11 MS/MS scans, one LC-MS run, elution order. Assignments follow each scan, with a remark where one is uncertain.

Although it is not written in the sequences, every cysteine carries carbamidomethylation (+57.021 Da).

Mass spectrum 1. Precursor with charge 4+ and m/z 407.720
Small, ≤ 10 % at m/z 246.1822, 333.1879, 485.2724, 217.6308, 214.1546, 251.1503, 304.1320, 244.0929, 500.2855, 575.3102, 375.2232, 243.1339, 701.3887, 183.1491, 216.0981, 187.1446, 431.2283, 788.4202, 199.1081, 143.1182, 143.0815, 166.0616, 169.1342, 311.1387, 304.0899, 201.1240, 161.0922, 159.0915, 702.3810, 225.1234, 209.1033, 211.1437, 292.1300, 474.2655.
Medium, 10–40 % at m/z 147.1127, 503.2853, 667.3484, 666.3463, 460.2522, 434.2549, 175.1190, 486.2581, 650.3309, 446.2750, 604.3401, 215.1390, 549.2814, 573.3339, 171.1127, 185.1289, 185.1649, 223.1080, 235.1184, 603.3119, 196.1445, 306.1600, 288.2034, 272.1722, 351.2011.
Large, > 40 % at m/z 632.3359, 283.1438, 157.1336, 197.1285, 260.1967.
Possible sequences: {"QISTLHAQVTDMRK": 0.90}
Molecular formula: C68H118N22O22S
Precursor neutral mass: 1626.851 Da
What each peak is: y1 = 147.1127, a2 = 214.1546, y3 2+ = 217.6308, b2-NH3 = 225.1234, b8-H2O 2+ = 431.2283, y3 = 434.2549, y4 = 549.2814, y5 = 650.3309

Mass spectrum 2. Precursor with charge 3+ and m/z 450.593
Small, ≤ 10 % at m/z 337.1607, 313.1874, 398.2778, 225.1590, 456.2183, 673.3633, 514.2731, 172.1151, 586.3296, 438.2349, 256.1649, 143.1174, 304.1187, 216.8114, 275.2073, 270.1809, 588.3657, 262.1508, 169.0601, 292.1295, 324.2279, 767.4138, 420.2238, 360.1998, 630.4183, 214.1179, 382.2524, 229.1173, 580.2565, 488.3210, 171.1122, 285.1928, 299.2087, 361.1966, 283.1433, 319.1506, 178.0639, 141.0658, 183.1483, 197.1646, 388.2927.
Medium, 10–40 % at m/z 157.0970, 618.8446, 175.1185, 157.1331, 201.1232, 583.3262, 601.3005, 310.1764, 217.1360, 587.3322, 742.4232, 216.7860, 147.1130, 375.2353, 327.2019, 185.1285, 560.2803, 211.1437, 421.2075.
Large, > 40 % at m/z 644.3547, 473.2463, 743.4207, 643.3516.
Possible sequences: {"IAIERGPVGPQGR": 0.90}
Molecular formula: C58H100N20O17
Precursor neutral mass: 1348.757 Da
What each peak is: a2 = 157.1331, y1 = 175.1185, b2 = 185.1285, y3 = 360.1998, y5 = 514.2731, y11 2+ = 583.3262, y12 2+ = 618.8446, y8 = 767.4138

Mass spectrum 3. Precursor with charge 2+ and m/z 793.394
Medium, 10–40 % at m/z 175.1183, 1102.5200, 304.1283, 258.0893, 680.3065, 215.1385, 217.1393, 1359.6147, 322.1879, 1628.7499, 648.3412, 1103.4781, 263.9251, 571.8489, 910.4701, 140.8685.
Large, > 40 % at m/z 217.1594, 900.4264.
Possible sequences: {"LLPCTTPSHQEFR": 0.90}
Molecular formula: C69H108N20O21S
Precursor neutral mass: 1584.773 Da
What each peak is: y1 = 175.1183, y2 = 322.1879, y11 2+ = 680.3065, y7 = 900.4264, y9 = 1102.5200, y11 = 1359.6147

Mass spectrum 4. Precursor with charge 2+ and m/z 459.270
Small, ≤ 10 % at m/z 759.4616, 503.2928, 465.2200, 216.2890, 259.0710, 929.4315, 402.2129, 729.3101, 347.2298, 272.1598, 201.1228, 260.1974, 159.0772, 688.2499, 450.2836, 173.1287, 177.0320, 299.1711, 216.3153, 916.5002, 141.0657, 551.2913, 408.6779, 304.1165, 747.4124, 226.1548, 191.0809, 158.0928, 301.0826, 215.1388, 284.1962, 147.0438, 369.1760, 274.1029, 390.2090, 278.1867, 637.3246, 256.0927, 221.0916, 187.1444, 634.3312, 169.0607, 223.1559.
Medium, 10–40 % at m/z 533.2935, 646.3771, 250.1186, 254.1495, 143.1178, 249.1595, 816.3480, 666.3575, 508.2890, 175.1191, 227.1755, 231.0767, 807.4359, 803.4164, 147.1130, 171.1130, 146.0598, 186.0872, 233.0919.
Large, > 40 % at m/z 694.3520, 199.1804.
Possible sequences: {"GTLLGESLK": 0.99}
Molecular formula: C40H72N10O14
Precursor neutral mass: 916.525 Da
What each peak is: b2-H2O = 141.0657, y1 = 147.1130, b2 = 159.0772, b3-H2O = 254.1495, y2 = 260.1974, b3 = 272.1598, y3 = 347.2298, y5 = 533.2935, y6 = 646.3771, y7 = 759.4616

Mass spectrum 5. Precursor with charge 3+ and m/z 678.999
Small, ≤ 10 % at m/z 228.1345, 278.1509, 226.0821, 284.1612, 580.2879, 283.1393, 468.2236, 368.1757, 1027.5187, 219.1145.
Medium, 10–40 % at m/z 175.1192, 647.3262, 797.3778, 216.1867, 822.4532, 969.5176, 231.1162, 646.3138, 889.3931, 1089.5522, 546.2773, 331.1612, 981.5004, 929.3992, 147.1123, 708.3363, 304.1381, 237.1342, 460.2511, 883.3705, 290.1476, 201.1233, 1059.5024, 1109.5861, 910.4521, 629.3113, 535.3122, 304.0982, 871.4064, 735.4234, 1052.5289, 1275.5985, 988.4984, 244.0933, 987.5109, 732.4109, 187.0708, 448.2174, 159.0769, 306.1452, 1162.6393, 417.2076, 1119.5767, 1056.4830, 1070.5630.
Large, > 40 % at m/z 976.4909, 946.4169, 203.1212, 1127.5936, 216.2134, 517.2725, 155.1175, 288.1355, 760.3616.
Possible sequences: {"RFNQTLTDIGENEGGIDR": 0.99}
Molecular formula: C84H135N27O32
Precursor neutral mass: 2033.975 Da
What each peak is: y1 = 175.1192, internal-EGG-H2O = 226.0821, internal-GGI = 228.1345, internal-EGG = 244.0933, y2 = 290.1476, y4 = 460.2511, y5 = 517.2725, b4 = 546.2773, b5-H2O = 629.3113, y6 = 646.3138, b5 = 647.3262, y7 = 760.3616, y8-H2O = 871.4064, y8 = 889.3931, y9-NH3 = 929.3992, y9 = 946.4169, b8 = 976.4909, y10 = 1059.5024, b9 = 1089.5522, y12 = 1275.5985
Likely interfering peptide: VMGTFSTVTSTVK/2 at m/z 679.36, with y1 = 147.1123, b2 = 231.1162, b3 = 288.1355, y5 = 535.3122, y7 = 735.4234, y8 = 822.4532, y11 = 1127.5936

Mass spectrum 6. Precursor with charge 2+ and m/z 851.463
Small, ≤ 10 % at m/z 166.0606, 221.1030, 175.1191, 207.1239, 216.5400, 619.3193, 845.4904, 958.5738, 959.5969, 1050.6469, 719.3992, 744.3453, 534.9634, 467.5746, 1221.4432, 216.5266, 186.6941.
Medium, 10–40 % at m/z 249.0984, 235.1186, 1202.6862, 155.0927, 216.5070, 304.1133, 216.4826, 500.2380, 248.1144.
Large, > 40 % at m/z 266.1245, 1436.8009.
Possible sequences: {"HQPHPFLLLGTTANR": 0.90}
Molecular formula: C77H120N24O20
Precursor neutral mass: 1700.911 Da
What each peak is: y1 = 175.1191, internal-PH-CO = 207.1239, internal-PH = 235.1186, b2-H2O = 248.1144, b2-NH3 = 249.0984, b2 = 266.1245, b4 = 500.2380, y6 = 619.3193, b6 = 744.3453, y8 = 845.4904, y9 = 958.5738, y11 = 1202.6862, y13 = 1436.8009

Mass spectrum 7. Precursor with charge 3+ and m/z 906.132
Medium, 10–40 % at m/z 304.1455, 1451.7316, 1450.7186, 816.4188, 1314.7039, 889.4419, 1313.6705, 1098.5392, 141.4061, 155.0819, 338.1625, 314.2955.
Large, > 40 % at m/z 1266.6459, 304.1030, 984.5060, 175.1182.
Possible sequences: {"VLSDRTPWGLSTHPAGGPAPTPSTGTR": 0.60, "none of these": 0.40}
Precursor neutral mass: 2715.374 Da
What each peak is: internal-GP = 155.0819, y1 = 175.1182, y8 = 816.4188, y10 = 984.5060, y12 = 1098.5392, y14 = 1266.6459, b12 = 1313.6705, b13 = 1450.7186, b13 13C = 1451.7316

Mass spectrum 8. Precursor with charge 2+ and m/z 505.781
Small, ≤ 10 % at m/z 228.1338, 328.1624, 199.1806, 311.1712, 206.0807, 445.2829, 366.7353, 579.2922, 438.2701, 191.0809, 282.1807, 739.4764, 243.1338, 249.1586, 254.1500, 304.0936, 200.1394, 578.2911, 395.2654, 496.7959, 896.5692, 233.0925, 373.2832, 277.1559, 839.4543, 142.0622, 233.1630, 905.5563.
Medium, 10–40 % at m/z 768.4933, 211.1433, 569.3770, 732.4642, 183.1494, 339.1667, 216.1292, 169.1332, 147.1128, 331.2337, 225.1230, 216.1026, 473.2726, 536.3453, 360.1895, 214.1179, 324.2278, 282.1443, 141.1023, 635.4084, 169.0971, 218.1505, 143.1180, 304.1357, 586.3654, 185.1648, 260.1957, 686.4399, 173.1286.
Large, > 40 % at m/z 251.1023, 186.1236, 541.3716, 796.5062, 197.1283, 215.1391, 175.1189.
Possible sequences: {"DYPVYLLK": 0.99}
Molecular formula: C50H75N9O13
Precursor neutral mass: 1009.547 Da
What each peak is: y1 = 147.1128, a2 = 251.1023, y2 = 260.1957, y6 2+ = 366.7353, y3 = 373.2832, y4 = 536.3453, y5 = 635.4084, y6 = 732.4642

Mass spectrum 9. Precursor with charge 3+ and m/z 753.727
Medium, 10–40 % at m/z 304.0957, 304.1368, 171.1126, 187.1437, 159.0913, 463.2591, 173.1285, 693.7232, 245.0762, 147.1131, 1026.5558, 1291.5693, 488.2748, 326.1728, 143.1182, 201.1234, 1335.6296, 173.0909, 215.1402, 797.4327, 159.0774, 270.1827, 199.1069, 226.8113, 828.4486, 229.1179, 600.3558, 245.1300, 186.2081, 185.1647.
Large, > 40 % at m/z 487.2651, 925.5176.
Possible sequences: {"EDFKRELDSITPEVLPGWK": 0.90}
Molecular formula: C103H159N25O32
Precursor neutral mass: 2258.159 Da
What each peak is: y1 = 147.1131, immonium W = 159.0913, internal-TP-CO = 171.1126, internal-SI-CO = 173.1285, internal-IT-CO = 187.1437, internal-TP = 199.1069, internal-SI = 201.1234, internal-IT = 215.1402, internal-LD = 229.1179, b2 = 245.0762, internal-PEV = 326.1728, y8 2+ = 463.2591, y4 = 487.2651, y5 = 600.3558, y7 = 828.4486, y8 = 925.5176, y9 = 1026.5558

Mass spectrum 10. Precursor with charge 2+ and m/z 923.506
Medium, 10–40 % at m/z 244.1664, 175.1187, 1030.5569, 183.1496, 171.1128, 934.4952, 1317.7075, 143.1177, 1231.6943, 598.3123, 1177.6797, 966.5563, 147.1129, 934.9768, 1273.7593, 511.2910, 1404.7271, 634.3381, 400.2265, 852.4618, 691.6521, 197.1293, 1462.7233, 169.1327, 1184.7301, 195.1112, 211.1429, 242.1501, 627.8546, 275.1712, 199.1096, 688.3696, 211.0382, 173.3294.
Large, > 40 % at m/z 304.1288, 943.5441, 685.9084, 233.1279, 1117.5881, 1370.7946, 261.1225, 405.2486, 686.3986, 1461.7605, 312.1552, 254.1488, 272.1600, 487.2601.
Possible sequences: {"GLTLGSSLSSPVLFSPAGR": 0.99}
Molecular formula: C82H136N22O26
Precursor neutral mass: 1844.997 Da
What each peak is: a2 = 143.1177, b2 = 171.1128, y1 = 175.1187, a3 = 244.1664, b3-H2O = 254.1488, b3 = 272.1600, y4 = 400.2265, y5 = 487.2601, b6-H2O = 511.2910, b7-H2O = 598.3123, y6 = 634.3381, y9 = 943.5441, y10 = 1030.5569, y11 = 1117.5881, y13 = 1317.7075, y14 = 1404.7271, y15 = 1461.7605

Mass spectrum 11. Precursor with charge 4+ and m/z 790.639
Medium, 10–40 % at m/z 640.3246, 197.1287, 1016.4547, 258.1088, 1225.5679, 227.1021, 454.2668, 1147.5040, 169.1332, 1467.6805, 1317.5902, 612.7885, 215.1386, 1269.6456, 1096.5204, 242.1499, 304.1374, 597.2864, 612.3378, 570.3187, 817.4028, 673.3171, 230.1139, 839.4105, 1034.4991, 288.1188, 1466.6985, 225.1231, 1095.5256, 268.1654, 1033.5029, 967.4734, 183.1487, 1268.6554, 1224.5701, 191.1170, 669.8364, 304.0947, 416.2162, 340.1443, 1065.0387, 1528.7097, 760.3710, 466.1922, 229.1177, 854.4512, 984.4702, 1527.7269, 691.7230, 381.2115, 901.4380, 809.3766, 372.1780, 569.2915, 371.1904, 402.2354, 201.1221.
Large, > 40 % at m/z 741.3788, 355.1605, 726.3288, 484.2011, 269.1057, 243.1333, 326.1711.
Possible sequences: {"MHAAYVRPGGVHQDLPLGLMDDIYEFSK": 0.90}
Molecular formula: C142H215N37O41S2
Precursor neutral mass: 3158.527 Da
What each peak is: b2 = 269.1057, b3 = 340.1443, y3 = 381.2115, b6 = 673.3171, b14 2+ = 760.3710, y7 = 901.4380, y8 = 1016.4547, y9 = 1147.5040, y11 = 1317.5902, y13 = 1527.7269

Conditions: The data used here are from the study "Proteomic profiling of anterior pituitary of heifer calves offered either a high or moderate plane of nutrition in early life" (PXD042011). The sample derives from Bos taurus. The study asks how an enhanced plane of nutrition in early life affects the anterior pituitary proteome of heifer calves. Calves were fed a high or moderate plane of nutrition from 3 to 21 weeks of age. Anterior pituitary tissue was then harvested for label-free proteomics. Conditions of this sample: material: anterior pituitary; time: 21 weeks of age. Peptides were generated by digestion with trypsin. The peptide ions were fragmented by HCD; the mass spectrometer was Q Exactive HF.